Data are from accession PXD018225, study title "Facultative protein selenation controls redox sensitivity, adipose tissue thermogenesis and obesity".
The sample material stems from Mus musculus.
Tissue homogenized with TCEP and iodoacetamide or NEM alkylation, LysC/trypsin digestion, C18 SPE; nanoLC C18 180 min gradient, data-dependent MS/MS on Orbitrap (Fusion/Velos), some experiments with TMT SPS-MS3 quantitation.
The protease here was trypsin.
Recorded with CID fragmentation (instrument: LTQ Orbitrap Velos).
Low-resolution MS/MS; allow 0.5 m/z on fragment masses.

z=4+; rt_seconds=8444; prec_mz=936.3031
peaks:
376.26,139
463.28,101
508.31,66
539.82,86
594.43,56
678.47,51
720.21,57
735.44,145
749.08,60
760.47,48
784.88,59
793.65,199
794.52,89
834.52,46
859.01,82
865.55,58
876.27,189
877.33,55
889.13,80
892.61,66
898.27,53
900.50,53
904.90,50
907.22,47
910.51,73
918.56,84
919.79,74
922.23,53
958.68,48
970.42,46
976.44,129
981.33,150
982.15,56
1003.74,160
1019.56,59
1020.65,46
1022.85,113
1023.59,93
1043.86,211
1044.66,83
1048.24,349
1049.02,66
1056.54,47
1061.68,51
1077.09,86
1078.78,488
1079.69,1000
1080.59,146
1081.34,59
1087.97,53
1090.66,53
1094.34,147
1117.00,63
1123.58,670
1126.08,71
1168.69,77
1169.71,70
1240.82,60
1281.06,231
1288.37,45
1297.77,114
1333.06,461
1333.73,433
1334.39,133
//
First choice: [TMT6plex]-SNLVISDPIPGAK[TMT6plex]PLPVPPELAPFVGSQSK[TMT6plex] (very likely)
Modified residues: a TMT 6/10/11-plex tag on the N-terminus, a TMT 6/10/11-plex tag on K13 and a TMT 6/10/11-plex tag on K30; Elemental formula: C165[13C]12H288N37[15N]3O47; Calculated monoisotopic mass: 3741.1689 Da; Explained intensity: 29%; Organism: Mus musculus; Measured neutral mass: 3741.183 Da; Residues the ladder does not order: S1-I9, P10-K13, P14-L15, P16-V17, P18-E20, P23-F24, S27-Q28
Marked peaks: [(376.26, "y1"), (463.28, "y2"), (539.82, "y8^2"), (678.47, "y4"), (735.44, "y5"), (793.65, "y13^2"), (834.52, "y6"), (859.01, "y21^3"), (876.27, "b13^2"), (981.33, "b15^2"), (1078.78, "y8"), (1168.69, "b9"), (1169.71, "b9+i"), (1240.82, "b20^2"), (1297.77, "b21^2"), (1333.06, "b22^2")]